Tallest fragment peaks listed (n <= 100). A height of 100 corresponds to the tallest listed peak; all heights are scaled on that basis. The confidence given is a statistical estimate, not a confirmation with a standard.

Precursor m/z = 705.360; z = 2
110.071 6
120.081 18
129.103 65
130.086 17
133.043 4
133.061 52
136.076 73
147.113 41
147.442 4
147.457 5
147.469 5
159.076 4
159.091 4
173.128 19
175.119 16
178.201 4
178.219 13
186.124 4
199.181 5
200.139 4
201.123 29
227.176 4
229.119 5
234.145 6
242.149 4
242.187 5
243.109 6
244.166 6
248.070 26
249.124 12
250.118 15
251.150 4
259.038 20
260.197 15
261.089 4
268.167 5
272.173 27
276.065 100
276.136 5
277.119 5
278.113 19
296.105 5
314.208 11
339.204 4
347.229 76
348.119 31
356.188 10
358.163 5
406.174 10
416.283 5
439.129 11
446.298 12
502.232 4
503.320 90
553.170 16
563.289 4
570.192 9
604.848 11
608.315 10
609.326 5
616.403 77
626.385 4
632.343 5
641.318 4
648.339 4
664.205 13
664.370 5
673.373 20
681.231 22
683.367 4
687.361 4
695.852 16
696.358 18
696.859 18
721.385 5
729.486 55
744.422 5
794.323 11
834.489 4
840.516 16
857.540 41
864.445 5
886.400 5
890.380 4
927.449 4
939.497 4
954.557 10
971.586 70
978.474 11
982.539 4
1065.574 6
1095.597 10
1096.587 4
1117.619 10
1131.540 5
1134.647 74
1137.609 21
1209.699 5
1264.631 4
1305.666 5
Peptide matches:
#1 DC(cam)YNQIIGVSIK (firm, 99%)
Modifications: carbamidomethylation on C2
Formula: C61H100N16O20S
Calculated mass: 1408.7021 Da
Bond coverage: 10 of 11
Specificity: one end was not made by the enzyme
Stretches of unproven order: D1-C2
Fragment ions:
y1-H2O: 129.103
y1-NH3: 130.086
immonium C(cam): 133.043
immonium Y: 136.076
y1: 147.113
internal SI-CO: 173.128
internal II-CO: 199.181
internal SI: 201.123
internal II: 227.176
internal QI: 242.149
y2-H2O: 242.187
internal NQ: 243.109
a2: 248.070
internal YN-CO: 250.118
y2: 260.197
b2: 276.065
internal YN: 278.113
y3: 347.229
internal NQI: 356.188
internal YNQ: 406.174
b3: 439.129
y4: 446.298
y5: 503.320
b4: 553.170
y6: 616.403
b5-NH3: 664.205
b5: 681.231
p-H2O++: 696.358
p-H2O++ isotope: 696.859
y7: 729.486
y8-NH3: 840.516
y8: 857.540
b7-NH3: 890.380
y9-NH3: 954.557
y9: 971.586
y10-NH3: 1117.619
y10: 1134.647

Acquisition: The sample: run type: standard; material: synthetic tryptic peptide pool. Instrument: Orbitrap Fusion ETD, HCD. Sample: chemically synthesised peptides.